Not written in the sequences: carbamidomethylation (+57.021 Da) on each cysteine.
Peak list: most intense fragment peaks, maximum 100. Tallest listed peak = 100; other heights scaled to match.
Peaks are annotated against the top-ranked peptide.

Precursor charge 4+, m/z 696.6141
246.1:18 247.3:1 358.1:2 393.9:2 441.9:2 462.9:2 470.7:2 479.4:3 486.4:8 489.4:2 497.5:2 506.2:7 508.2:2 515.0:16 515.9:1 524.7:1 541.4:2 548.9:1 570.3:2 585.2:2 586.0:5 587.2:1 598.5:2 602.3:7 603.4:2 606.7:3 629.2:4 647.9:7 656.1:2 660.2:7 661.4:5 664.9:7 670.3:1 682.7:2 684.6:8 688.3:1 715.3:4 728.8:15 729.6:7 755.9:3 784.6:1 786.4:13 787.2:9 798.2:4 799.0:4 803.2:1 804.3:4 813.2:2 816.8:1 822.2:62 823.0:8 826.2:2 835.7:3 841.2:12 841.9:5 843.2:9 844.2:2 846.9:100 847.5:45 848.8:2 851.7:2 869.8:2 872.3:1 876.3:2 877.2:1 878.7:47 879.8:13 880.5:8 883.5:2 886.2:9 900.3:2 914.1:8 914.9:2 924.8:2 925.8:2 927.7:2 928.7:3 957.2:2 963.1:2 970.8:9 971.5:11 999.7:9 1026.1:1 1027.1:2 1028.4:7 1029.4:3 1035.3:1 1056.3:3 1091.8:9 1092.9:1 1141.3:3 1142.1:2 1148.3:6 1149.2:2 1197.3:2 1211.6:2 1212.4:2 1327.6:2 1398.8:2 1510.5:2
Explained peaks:
  246.1 y2 +AR
  602.3 y5 +LKD
  786.4 y7 +LA
  728.8 y13++
  486.4 y13+++
  822.2 y15++ +AD
  878.7 y16++ +I
  914.1 y17++ +A
  970.8 y18++ +N
  715.3 b6
  479.4 b8++ +QN
  1028.4 b9 +A
  515.0 b9++
  1327.6 b12 +IAD
  1398.8 b13 +A
  999.7 b18++
  846.9 b23+++
  843.2 b7 or y23+++
  1091.8 y20++ or b20++
  603.4 y5 iso1
  1029.4 b9 iso1
Best candidate: KQCANLQNAIADAEQRGELALKDAR (99%)
Mods: only the fixed ones | Molecular formula: C114H195N39O40S | Calculated monoisotopic mass: 2782.4144 Da | Intensity explained: 54% | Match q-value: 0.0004 | Organism: Homo sapiens | Order taken from the database: K1-L6, A11-D12, E14-E18, L19-A20, L21-D23, A24-R25

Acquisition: The analysed material came from Homo sapiens. Recorded for this sample: material: cultured cells; health: colorectal cancer; mixed cell lines: SW480 (non-metastatic) and SW620 (metastatic). The digest was prepared with trypsin. The mass spectrometer used for acquisition was LTQ Orbitrap Velos. Fragment m/z values are accurate only to about 0.5.